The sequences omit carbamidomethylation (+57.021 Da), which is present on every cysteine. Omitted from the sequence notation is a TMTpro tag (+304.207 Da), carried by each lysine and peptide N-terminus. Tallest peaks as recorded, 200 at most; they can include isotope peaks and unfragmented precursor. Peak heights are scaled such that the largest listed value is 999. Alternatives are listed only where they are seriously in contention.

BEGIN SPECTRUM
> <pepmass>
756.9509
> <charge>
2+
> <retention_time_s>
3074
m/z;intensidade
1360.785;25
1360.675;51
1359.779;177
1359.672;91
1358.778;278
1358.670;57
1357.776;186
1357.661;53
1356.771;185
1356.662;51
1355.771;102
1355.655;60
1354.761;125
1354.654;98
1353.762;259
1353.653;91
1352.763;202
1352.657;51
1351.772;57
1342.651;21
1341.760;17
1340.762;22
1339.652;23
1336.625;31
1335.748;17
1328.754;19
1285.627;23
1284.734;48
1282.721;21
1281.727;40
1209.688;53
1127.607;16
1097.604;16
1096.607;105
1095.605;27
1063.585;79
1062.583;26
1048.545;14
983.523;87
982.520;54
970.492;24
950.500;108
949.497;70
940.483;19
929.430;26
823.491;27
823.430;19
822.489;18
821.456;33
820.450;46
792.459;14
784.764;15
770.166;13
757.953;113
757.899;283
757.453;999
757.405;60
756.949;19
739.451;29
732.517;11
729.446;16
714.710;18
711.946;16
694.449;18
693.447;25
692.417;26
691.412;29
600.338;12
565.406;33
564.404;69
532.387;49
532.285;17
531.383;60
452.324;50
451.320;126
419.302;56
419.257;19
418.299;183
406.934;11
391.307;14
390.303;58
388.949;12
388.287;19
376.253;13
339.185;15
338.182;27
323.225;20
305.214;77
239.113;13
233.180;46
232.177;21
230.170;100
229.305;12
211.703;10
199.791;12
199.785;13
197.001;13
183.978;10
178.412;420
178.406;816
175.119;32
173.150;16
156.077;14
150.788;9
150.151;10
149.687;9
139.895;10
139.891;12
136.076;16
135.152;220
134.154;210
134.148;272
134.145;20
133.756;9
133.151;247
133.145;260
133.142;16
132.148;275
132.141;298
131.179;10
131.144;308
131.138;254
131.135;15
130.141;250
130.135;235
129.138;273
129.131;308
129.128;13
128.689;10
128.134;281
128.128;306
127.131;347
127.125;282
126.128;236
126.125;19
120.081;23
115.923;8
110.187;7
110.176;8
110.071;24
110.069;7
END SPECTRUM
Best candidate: LICEELK, more likely than not; or LLCEELK, less likely
Mass alone cannot separate the I and L versions.
Assigned peaks (best match): [(451.32, "y(1)"), (564.40, "y(2)"), (693.45, "y(3)"), (822.49, "y(4)"), (982.52, "y(5)"), (1095.61, "y(6)"), (418.30, "b(1)"), (531.38, "b(2)"), (691.41, "b(3)"), (820.45, "b(4)"), (949.50, "b(5)"), (1062.58, "b(6)"), (390.30, "a(1)"), (792.46, "a(4)"), (756.95, "prec(2+)"), (305.21, "intact tag"), (126.13, "reporter ion"), (126.13, "reporter ion"), (127.13, "reporter ion"), (127.13, "reporter ion"), (128.13, "reporter ion"), (128.13, "reporter ion"), (129.13, "reporter ion"), (129.13, "reporter ion"), (129.14, "reporter ion"), (130.14, "reporter ion"), (130.14, "reporter ion"), (131.14, "reporter ion"), (131.14, "reporter ion"), (131.14, "reporter ion"), (132.14, "reporter ion"), (132.15, "reporter ion"), (133.14, "reporter ion"), (133.15, "reporter ion"), (133.15, "reporter ion"), (134.15, "reporter ion"), (134.15, "reporter ion"), (134.15, "reporter ion"), (135.15, "reporter ion"), (391.31, "a(1) isotope"), (419.30, "b(1) isotope"), (452.32, "y(1) isotope"), (565.41, "y(2) isotope"), (692.42, "b(3) isotope"), (694.45, "y(3) isotope"), (821.46, "b(4) isotope")]

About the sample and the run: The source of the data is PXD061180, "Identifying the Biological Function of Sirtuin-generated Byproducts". organism=Homo sapiens. Sample details: strain: HCT116; material: cell lysate; extract: soluble fraction after 48-58 °C heat gradient; multiplexed treatments: water control, O-acetyl-ADP-ribose, ADP-ribose, nicotinamide, NAD, AMP (1 mM each). Peptides were generated by digestion with trypsin. Acquired on Orbitrap Fusion Lumos with HCD.